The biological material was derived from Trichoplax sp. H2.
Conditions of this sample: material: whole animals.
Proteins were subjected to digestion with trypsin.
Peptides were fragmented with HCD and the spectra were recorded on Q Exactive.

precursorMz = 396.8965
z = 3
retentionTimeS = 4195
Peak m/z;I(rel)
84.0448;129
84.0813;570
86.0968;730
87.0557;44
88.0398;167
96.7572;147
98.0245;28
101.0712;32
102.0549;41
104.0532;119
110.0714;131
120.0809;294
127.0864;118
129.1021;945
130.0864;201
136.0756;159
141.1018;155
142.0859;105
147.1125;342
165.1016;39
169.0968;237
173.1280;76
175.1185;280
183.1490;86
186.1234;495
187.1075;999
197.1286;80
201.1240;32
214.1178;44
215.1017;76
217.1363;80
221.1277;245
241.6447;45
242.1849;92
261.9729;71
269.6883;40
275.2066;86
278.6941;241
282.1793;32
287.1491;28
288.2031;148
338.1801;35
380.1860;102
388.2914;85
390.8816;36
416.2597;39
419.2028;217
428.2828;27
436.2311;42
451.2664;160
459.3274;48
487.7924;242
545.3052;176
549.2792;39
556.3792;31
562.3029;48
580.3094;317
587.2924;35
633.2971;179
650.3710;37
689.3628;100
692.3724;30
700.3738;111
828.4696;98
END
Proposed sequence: DVFRDPALKK (confidence 0.99)
Precursor mass error: +1.2 ppm
Explained intensity: 54%
Bond coverage: 6 of 9
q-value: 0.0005
Precursor neutral mass: 1187.668 Da
Identified fragments:
84.0813,imm(K-NH3)
86.0968,imm(L/I)
88.0398,a1
120.0809,imm(F)
129.1021,y1-H2O
130.0864,y1-NH3
147.1125,y1
187.1075,a2
215.1017,b2
275.2066,y2
278.6941,y5 2+
282.1793,int(PAL)
388.2914,y3
419.2028,int(FRD)
459.3274,y4
487.7924,y8 2+
556.3792,y5
633.2971,b5